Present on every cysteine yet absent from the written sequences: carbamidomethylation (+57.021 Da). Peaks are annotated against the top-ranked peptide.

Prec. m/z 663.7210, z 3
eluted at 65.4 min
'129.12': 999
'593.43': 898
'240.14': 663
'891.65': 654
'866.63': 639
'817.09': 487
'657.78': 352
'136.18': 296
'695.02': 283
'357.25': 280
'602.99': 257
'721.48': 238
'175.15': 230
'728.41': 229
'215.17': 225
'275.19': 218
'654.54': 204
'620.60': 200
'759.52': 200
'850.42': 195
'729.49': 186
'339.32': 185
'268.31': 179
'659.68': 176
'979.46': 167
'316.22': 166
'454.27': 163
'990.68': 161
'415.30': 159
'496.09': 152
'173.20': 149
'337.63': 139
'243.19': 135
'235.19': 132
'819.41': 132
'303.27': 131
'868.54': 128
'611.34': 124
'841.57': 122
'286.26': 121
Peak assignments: 175.15 is y_1, 593.43 is y_5, 721.48 is y_6, 891.65 is y_8, 990.68 is y_9, 496.09 is y_9++, 602.99 is y_11++, 659.68 is y_12++, 695.02 is y_13++, 759.52 is y_14++, 817.09 is y_15++, 866.63 is y_16++, 357.25 is b_3, 240.14 is b_2-H2O, 339.32 is b_3-H2O, 454.27 is b_4-H2O, 868.54 is b_8-H2O, 657.78 is prec-H2O+++
Proposed sequence: EKVDEAITLVGLKPLAHR, high, 99%
Precursor error: -0.3 ppm
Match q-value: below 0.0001
Precursor neutral mass: 1988.141 Da

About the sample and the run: Source species: Salmonella phage SPN3US. Recorded for this sample: material: cells; medium: M9CA medium with glucose. The proteins had been digested by trypsin. MS/MS acquired on Orbitrap Fusion Lumos. Fragments were measured at unit resolution, so match them within 0.5 m/z.